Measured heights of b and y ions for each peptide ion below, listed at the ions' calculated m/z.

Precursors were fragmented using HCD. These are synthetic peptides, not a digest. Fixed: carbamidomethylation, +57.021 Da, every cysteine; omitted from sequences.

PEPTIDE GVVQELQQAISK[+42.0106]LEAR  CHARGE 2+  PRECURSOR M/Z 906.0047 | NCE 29
mz[157.097]=7.0 "b2"
mz[175.119]=10.0 "y1"
mz[246.156]=27.0 "y2"
mz[256.166]=21.0 "b3"
mz[375.199]=30.0 "y3"
mz[488.283]=46.0 "y4"
mz[513.267]=20.0 "b5"
mz[626.351]=21.0 "b6"
mz[658.388]=38.0 "y5"
mz[745.420]=100.0 "y6"
mz[754.409]=6.0 "b7"
mz[858.504]=72.0 "y7"
mz[929.541]=71.0 "y8"
mz[953.505]=19.0 "b9"
mz[1057.600]=71.0 "y9"
mz[1185.659]=88.0 "y10"
mz[1298.743]=54.0 "y11"
mz[1427.785]=36.0 "y12"
mz[1555.844]=9.0 "y13"

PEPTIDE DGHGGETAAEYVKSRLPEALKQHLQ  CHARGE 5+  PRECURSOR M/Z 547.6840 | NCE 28
mz[147.076]=31.0 "y1"
mz[260.160]=7.0 "y2"
mz[277.104]=2.0 "b6(2+)"
mz[310.115]=5.0 "b3"
mz[327.628]=7.0 "b7(2+)"
mz[363.146]=7.0 "b8(2+)"
mz[398.665]=3.0 "b9(2+)"
mz[419.251]=3.0 "y7(2+)"
mz[424.158]=3.0 "b5"
mz[516.639]=4.0 "y13(3+)"
mz[525.278]=3.0 "y4"
mz[532.298]=2.0 "y9(2+)"
mz[549.662]=9.0 "y14(3+)"
mz[553.200]=15.0 "b6"
mz[604.016]=40.0 "y15(3+)"
mz[647.030]=44.0 "y16(3+)"
mz[653.373]=8.0 "y5"
mz[654.248]=19.0 "b7"
mz[670.709]=100.0 "y17(3+)"
mz[694.388]=32.0 "y18(3+)"
mz[710.407]=5.0 "y12(2+)"
mz[725.285]=17.0 "b8"
mz[728.071]=6.0 "y19(3+)"
mz[774.454]=9.0 "y13(2+)"
mz[796.322]=4.0 "b9"
mz[823.989]=4.0 "y14(2+)"

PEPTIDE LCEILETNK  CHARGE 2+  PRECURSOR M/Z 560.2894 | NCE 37
mz[147.113]=23.0 "y1"
mz[246.127]=35.0 "y4(2+)"
mz[261.156]=49.0 "y2"
mz[274.122]=64.0 "b2"
mz[362.203]=86.0 "y3"
mz[403.165]=84.0 "b3"
mz[491.246]=51.0 "y4"
mz[503.747]=2.0 "y8(2+)"
mz[516.249]=15.0 "b4"
mz[604.330]=100.0 "y5"
mz[717.414]=64.0 "y6"
mz[846.457]=65.0 "y7"
mz[1006.487]=41.0 "y8"

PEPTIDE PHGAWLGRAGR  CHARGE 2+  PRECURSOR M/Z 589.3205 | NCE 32
mz[175.119]=22.0 "y1"
mz[232.140]=3.0 "y2"
mz[235.119]=72.0 "b2"
mz[292.140]=11.0 "b3"
mz[303.178]=10.0 "y3"
mz[363.178]=11.0 "b4"
mz[443.754]=2.0 "y8(2+)"
mz[472.265]=22.0 "y9(2+)"
mz[502.265]=7.0 "b10(2+)"
mz[516.300]=11.0 "y5"
mz[540.794]=100.0 "y10(2+)"
mz[549.257]=8.0 "b5"
mz[629.384]=10.0 "y6"
mz[662.341]=8.0 "b6"
mz[815.464]=11.0 "y7"
mz[875.464]=3.0 "b8"
mz[886.501]=9.0 "y8"
mz[943.522]=48.0 "y9"
mz[1003.522]=11.0 "b10"
mz[1080.581]=3.0 "y10"

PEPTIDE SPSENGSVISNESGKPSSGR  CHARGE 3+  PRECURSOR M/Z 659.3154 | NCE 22
mz[731.368]=66.7 "y15(2+)"
mz[788.390]=100.0 "y16(2+)"
mz[896.427]=100.0 "y18(2+)"

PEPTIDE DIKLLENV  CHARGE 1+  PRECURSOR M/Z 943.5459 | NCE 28
mz[229.118]=5.0 "b2"
mz[232.129]=4.0 "y2"
mz[357.213]=24.0 "b3"
mz[361.172]=4.0 "y3"
mz[470.297]=100.0 "b4"
mz[474.256]=11.0 "y4"
mz[583.381]=75.0 "b5"
mz[587.340]=17.0 "y5"
mz[712.424]=54.0 "b6"
mz[715.435]=35.0 "y6"
mz[826.467]=15.0 "b7"
mz[828.519]=18.0 "y7"

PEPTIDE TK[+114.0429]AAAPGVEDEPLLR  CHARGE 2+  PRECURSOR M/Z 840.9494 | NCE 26
mz[175.119]=2.0 "y1"
mz[344.193]=13.0 "b2"
mz[415.230]=11.0 "b3"
mz[486.267]=13.0 "b4"
mz[498.340]=6.0 "y4"
mz[557.304]=42.0 "b5"
mz[562.801]=1.0 "y10(2+)"
mz[598.320]=1.0 "y11(2+)"
mz[627.382]=7.0 "y5"
mz[742.409]=2.0 "y6"
mz[790.426]=2.0 "y14(2+)"
mz[810.447]=3.0 "b8"
mz[871.452]=5.0 "y7"
mz[970.520]=2.0 "y8"
mz[1027.542]=5.0 "y9"
mz[1054.516]=1.0 "b10"
mz[1124.595]=100.0 "y10"
mz[1183.559]=2.0 "b11"
mz[1195.632]=24.0 "y11"
mz[1266.669]=20.0 "y12"
mz[1337.706]=30.0 "y13"

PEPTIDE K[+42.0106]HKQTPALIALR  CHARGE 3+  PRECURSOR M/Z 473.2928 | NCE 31
mz[175.119]=17.0 "y1"
mz[236.666]=2.0 "y4(2+)"
mz[282.666]=3.0 "b4(2+)"
mz[288.203]=10.0 "y2"
mz[308.172]=35.0 "b2"
mz[333.190]=11.0 "b5(2+)"
mz[359.240]=61.0 "y3"
mz[377.253]=27.0 "y7(2+)"
mz[381.716]=4.0 "b6(2+)"
mz[417.235]=14.0 "b7(2+)"
mz[427.777]=1.0 "y8(2+)"
mz[436.267]=10.0 "b3"
mz[472.324]=100.0 "y4"
mz[473.777]=14.0 "b8(2+)"
mz[530.319]=4.0 "b9(2+)"
mz[555.853]=3.0 "y10(2+)"
mz[564.325]=12.0 "b4"
mz[585.408]=85.0 "y5"
mz[624.383]=2.0 "y11(2+)"
mz[656.445]=56.0 "y6"
mz[665.373]=19.0 "b5"
mz[753.498]=59.0 "y7"
mz[833.463]=11.0 "b7"
mz[854.546]=4.0 "y8"
mz[946.547]=8.0 "b8"
mz[982.604]=3.0 "y9"